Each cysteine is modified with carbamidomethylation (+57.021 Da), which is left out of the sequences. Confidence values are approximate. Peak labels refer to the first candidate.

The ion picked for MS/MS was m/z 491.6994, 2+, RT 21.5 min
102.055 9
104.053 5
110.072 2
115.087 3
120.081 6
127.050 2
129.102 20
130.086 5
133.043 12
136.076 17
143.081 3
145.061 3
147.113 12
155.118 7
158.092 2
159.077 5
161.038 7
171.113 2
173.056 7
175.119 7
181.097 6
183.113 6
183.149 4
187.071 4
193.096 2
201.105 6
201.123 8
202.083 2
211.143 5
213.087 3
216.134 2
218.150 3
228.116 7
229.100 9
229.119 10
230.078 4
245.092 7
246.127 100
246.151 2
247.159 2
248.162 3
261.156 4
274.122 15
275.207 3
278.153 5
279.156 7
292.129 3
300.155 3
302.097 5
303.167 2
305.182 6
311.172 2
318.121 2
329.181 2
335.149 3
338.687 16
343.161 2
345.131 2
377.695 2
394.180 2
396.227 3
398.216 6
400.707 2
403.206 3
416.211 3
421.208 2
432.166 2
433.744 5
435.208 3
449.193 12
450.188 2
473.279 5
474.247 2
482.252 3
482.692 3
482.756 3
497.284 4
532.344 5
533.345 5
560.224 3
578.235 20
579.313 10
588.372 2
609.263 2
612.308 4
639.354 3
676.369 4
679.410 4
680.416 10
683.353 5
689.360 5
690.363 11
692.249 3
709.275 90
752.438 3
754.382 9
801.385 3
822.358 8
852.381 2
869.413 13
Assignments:
175.12  y1
335.15  y2
449.19  y3
578.24  y4
709.28  y5
822.36  y6
274.12  b2
158.09  y1-NH3
318.12  y2-NH3
432.17  y3-NH3
560.22  y4-H2O
692.25  y5-NH3
133.04  a1
246.13  a2
482.69  precursor-H2O^2
102.06  immonium E
104.05  immonium M
Proposed sequence: CIMENCR
Estimated confidence: 99%
Modified residues: only the fixed ones
Monoisotopic mass: 981.3830 Da
Mass error: +1.2 ppm
Matched intensity: 42%
Bonds covered: 6 of 6
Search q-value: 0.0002
Order not shown by the fragments: none

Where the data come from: Species sampled: Marchantia polymorpha. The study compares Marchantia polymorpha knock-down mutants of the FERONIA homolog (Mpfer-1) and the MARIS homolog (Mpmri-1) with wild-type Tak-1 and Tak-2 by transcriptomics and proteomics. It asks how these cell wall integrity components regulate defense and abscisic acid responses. Sample details: run type: fraction series; material: thallus with rhizoids; pooled conditions: Tak-1, Tak-2, Mpfer-1, Mpmri-1; extract: strong cation exchange fractionation; fraction: SCX fraction 6. Digestion was done with trypsin. The fragmentation method was HCD, and the measurements were made on Q Exactive Plus.